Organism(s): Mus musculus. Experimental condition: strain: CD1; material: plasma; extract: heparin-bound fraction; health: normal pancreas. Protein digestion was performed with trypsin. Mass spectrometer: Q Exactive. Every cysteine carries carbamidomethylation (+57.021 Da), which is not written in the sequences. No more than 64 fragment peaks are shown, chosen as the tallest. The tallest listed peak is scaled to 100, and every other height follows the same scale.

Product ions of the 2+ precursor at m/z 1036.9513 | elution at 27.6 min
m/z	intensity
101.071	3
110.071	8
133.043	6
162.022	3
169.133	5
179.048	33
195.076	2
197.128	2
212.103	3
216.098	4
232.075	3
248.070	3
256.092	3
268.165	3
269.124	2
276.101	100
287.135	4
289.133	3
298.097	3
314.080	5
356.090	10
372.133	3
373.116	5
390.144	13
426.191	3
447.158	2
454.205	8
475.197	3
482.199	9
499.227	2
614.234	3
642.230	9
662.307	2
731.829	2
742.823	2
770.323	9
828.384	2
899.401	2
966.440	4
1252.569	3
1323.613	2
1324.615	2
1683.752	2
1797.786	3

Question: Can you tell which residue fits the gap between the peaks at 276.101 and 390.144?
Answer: The separation is 114.043, consistent with asparagine (N) at residue mass 114.043.

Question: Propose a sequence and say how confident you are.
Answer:
1. GSEAHCKPVASQACSINPC 99%

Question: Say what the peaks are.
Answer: imm Q (101.071), imm H (110.071), imm C(cam) (133.043), internal PV-CO (169.133), y1 (179.048), internal PV (197.128), internal NP (212.103), internal SQ (216.098), internal AC (232.075), internal CS (248.070), b3-H2O (256.092), internal PVA (268.165), internal ASQ-H2O (269.124), y2 (276.101), internal ASQ (287.135), internal CK (289.133), internal HC (298.097), y3-H2O (372.133), y3-NH3 (373.116), y3 (390.144), internal HCK (426.191), a5 (454.205), internal CSIN (475.197), b5 (482.199), a6 (614.234), b6 (642.230), b13++ (662.307), b7 (770.323), b17++ (899.401), b9 (966.440), b12 (1252.569), b13 (1323.613), b13 isotope (1324.615), b16 (1683.752), b17 (1797.786)